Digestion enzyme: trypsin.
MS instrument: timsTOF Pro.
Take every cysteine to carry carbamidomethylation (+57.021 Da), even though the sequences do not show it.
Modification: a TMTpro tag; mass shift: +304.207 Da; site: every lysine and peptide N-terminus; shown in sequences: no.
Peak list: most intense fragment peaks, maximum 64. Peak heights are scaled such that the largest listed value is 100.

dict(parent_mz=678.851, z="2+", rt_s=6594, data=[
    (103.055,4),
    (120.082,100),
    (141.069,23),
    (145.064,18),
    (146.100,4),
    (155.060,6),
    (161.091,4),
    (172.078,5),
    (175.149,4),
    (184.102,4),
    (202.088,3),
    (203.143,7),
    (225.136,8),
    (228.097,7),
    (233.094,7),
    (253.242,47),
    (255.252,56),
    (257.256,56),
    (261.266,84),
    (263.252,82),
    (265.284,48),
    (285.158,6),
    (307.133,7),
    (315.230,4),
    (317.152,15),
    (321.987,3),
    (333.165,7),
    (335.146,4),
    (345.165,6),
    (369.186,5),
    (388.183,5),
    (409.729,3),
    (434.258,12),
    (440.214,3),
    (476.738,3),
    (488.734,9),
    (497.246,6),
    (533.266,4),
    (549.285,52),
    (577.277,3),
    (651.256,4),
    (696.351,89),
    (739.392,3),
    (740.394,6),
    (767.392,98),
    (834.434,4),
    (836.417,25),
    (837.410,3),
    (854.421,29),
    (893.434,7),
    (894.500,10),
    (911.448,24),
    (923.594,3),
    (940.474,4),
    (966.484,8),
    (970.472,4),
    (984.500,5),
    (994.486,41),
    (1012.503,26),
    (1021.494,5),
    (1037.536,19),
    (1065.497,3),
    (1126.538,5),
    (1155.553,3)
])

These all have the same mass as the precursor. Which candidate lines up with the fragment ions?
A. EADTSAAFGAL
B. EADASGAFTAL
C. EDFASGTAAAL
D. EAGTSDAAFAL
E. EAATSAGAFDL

Candidate C: EDFASGTAAAL. The b and y ion matches total 2 for A, 2 for B, 8 for C, 2 for D and 1 for E.

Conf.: almost certain
Peak annotations: [(120.082, "immonium F"), (203.143, "y2"), (434.258, "b1"), (549.285, "b2"), (696.351, "b3"), (739.392, "a4"), (767.392, "b4"), (836.417, "b5-H2O"), (854.421, "b5"), (893.434, "b6-H2O"), (911.448, "b6"), (984.500, "a7"), (994.486, "b7-H2O"), (1012.503, "b7")]